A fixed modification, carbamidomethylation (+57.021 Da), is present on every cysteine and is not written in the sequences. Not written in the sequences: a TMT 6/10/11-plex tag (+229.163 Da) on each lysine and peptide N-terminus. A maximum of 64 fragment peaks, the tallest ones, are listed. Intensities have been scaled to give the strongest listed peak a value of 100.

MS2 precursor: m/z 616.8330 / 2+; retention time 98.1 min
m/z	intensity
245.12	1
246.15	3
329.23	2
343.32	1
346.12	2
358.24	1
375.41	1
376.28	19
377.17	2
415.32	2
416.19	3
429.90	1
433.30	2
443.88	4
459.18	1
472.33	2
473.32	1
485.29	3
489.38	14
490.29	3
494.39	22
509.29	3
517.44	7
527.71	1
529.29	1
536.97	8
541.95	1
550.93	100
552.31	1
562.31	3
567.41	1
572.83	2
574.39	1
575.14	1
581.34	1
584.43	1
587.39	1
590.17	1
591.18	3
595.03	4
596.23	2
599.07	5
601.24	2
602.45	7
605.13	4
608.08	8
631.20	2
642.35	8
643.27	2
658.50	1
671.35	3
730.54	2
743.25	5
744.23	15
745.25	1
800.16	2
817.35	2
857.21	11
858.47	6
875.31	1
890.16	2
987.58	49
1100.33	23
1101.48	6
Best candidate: LEGLTDEIN (confidence 99%)
Modifications: only the fixed ones; Calculated mass: 1231.6499 Da; Bonds covered: 4 of 8; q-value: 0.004; Source protein: Keratin, type II cytoskeletal 8 (KRT8, P05787); Residues: 214-222; Neutral mass: 1231.651 Da
Peak labels: 987.58: b7 | 1100.33: b8 | 744.23: y7-NH3 | 642.35: b4 | 1101.48: b8 iso1 | 858.47: b6 | 246.15: y2 | 591.18: y5 | 643.27: b4 iso1 | 745.25: y7-NH3 iso1

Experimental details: The sample analysed here came from Homo sapiens. Sample conditions: run type: fraction series; material: hiPSC-derived pancreatic endocrine cells and adult pancreatic islets (mixed in TMT pool); extract: basic pH reversed-phase peptide fraction. Cleavage enzyme: trypsin. Acquired on Orbitrap Fusion with CID. Fragment masses are of low resolution, good to about 0.5 m/z.